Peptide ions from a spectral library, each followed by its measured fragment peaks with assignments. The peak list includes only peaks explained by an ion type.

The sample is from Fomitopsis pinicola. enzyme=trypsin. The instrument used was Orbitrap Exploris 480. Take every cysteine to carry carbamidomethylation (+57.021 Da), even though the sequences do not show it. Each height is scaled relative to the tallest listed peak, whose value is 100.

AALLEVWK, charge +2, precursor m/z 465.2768
[674.388, 89] <y5>
[561.302, 48] <y4>
[432.259, 39] <y3>
[356.219, 46] <internal LLE>
[342.202, 31] <internal LEV>
[333.192, 100] <y2>
[159.092, 71] <imm W>
[147.112, 63] <y1>
[143.081, 68] <b2>
[130.086, 51] <y1-NH3>
[129.102, 83] <y1-H2O>
ID confidence: 0.99